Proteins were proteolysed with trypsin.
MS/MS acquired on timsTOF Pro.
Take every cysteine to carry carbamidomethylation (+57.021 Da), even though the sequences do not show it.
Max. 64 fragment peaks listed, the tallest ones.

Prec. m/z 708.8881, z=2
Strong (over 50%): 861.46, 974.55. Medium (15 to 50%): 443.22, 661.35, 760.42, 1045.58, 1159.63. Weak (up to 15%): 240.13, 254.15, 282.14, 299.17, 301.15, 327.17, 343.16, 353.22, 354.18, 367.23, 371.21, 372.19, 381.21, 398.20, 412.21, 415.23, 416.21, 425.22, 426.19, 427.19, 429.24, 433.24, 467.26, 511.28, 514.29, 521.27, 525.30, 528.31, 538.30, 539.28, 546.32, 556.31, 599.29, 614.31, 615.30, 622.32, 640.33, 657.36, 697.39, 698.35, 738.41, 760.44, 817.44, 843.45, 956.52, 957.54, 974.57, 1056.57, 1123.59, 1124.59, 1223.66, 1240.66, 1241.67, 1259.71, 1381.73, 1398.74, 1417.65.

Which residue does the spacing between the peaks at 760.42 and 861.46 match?
They sit 101.04 apart, and that matches threonine (T) (residue mass 101.05).

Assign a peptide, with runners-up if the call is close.
ASVNALTVDLNTAK (prob. 0.99)

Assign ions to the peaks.
m/z 433.24: y_4
m/z 546.32: y_5
m/z 661.35: y_6
m/z 760.42: y_7
m/z 861.46: y_8
m/z 974.55: y_9
m/z 1045.58: y_10
m/z 1159.63: y_11
m/z 372.19: b_4
m/z 443.22: b_5
m/z 556.31: b_6
m/z 657.36: b_7
m/z 415.23: y_4-H2O
m/z 416.21: y_4-NH3
m/z 528.31: y_5-H2O
m/z 843.45: y_8-H2O
m/z 514.29: y_10-H2O^2
m/z 1241.67: y_12-NH3
m/z 240.13: b_3-H2O
m/z 354.18: b_4-H2O
m/z 426.19: b_5-NH3
m/z 538.30: b_6-H2O
m/z 539.28: b_6-NH3
m/z 640.33: b_7-NH3
m/z 738.41: b_8-H2O
m/z 299.17: internal-NAL
m/z 343.16: internal-DLN